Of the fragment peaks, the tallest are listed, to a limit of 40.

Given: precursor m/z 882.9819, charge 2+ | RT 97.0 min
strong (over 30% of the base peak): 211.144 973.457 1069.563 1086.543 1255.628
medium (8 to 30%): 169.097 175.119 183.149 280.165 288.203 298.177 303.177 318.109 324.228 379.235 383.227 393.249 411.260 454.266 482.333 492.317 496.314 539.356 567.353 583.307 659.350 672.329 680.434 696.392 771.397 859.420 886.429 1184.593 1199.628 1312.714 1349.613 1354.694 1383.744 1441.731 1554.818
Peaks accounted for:
* 175.119 = y1 +R
* 303.177 = y3 +AG
* 659.350 = y7
* 859.420 = y9 +AE
* 1069.563 = y11 +PL
* 1184.593 = y12 +D
* 1255.628 = y13 +A
* 1354.694 = y14 +V
* 1441.731 = y15 +S
* 1554.818 = y16 +L
* 211.144 = b2 +LP
* 324.228 = b3 +L
* 411.260 = b4 +S
* 696.392 = b7 +VAD
* 393.249 = b4-H2O
* 492.317 = b5-H2O
* 183.149 = a2
* 280.165 = internal PLS-H2O
* 298.177 = internal PLS
* 583.307 = internal PLSVAD
Sequence: LPLSVADPLAEALGDAGR
Chance of being right: 99%
Theoretical neutral mass: 1763.9418 Da
Backbone bonds with an ion: 10 of 17
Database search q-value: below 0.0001
From protein: Glucokinase (Pden_2680, A1B5H3)
Position in protein: 165-182
Protein's organism: Paracoccus denitrificans
Observed mass: 1763.949 Da
Likely also present: APLTALILSDVPGDDLR (2+), giving b2 169.097, y2 288.203, b4 383.227, b5 454.266, b6 567.353, y6 672.329, b7 680.434, y7 771.397, y8 886.429, y9 973.457, y10 1086.543, y11 1199.628, y12 1312.714, y13 1383.744

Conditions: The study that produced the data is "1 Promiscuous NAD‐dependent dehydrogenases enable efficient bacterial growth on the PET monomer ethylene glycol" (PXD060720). Sample: Paracoccus denitrificans SD1. Experimental condition: material: cells. The protein sample was treated with trypsin for digestion. Data were collected with HCD fragmentation on Orbitrap Exploris 480.